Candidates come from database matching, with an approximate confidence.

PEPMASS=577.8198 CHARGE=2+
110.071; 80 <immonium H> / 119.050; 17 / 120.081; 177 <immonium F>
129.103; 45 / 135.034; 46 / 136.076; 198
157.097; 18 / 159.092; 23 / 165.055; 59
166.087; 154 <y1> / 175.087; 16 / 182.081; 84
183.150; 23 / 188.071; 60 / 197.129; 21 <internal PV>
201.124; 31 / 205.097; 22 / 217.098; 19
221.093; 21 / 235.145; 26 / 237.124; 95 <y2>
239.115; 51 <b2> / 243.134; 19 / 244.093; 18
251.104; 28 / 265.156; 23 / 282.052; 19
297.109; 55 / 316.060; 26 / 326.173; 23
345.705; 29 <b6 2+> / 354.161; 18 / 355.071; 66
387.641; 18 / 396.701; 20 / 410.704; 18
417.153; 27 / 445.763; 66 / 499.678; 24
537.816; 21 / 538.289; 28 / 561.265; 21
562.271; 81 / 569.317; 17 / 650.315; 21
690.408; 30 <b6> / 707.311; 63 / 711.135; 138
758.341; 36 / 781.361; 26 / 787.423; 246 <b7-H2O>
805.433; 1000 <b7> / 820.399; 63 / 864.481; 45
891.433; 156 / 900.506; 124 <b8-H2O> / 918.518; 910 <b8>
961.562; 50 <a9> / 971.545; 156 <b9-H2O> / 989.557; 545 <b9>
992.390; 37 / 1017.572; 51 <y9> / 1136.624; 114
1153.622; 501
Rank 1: HTRPVVDLAF (0.99)
Modified residues: none
Formula: C53H83N15O14
Backbone bonds with an ion: 6 of 9
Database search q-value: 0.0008
From protein: Serine-threonine kinase receptor-associated protein (STRAP, Q9Y3F4)
Taxon: Homo sapiens
Order not fixed by the main ion series: R3-V6

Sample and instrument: In terms of species, the sample is from Homo sapiens. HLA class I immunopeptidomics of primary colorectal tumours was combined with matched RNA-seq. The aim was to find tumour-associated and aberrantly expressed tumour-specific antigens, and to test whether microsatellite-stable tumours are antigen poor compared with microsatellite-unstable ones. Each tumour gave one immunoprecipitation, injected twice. Recorded for this sample: material: primary tumor tissue (colon); clinical group: colorectal adenocarcinoma; extract: HLA class I peptides (W6/32 immunoprecipitation). The workflow contained no protease digestion step. Source instrument: Orbitrap Ascend.